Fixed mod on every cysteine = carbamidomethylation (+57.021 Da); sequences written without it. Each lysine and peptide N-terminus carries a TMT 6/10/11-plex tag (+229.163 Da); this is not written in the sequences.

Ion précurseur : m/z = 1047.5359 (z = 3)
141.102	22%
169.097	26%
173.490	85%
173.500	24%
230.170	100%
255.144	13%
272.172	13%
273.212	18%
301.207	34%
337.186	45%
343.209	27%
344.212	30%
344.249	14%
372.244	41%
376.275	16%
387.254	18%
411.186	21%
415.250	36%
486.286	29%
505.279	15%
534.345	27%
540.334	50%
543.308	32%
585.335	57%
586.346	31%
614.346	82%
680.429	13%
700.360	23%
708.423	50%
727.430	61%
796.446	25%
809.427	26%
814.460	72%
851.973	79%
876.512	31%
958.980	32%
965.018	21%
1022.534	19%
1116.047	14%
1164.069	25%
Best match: NAAGAISPPSEPSDAITCKDDIEAPR (confident, 99%)
Elemental formula: C127[13C]8H220N34[15N]2O47S; Theoretical neutral mass: 3139.5861 Da; Intensity explained: 57%; Backbone bonds with an ion: 13 of 25; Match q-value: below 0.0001; Stretches of unproven order: P8-E11, P12-D14, A15-D20, I22-E23, P25-R26
Fragment ions: 141.102 int. AP-CO | 169.097 int. AP | 230.170 intact tag | 255.144 y2-NH3 | 272.172 y2 | 343.209 y3 | 344.212 b1 | 387.254 a2 | 411.186 int. PPSE | 415.250 b2 | 486.286 b3 | 543.308 b4 | 585.335 y5 | 586.346 a5 | 614.346 b5 | 700.360 y6 | 727.430 b6 | 796.446 b7-H2O | 809.427 y12++ | 814.460 b7 | 958.980 y15++ | 1164.069 y19++
Likely co-fragmented peptide: AAPAPAPAPAPAPEPPKEPEFDASK, charge 3, m/z 1047.58; its peaks: 372.244 b2 | 376.275 y1 | 534.345 y3 | 540.334 b4 | 708.423 b6 | 876.512 b8 | 1022.534 y7

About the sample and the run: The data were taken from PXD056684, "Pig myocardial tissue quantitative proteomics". organism=Sus scrofa domesticus. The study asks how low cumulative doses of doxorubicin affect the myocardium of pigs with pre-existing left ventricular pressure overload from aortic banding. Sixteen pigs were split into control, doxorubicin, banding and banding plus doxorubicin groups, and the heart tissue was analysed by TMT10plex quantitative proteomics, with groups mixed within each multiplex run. Sample details: strain: Large White; material: myocardial tissue. The proteins had been digested by trypsin. Fragmentation by HCD; spectra measured on Orbitrap Fusion.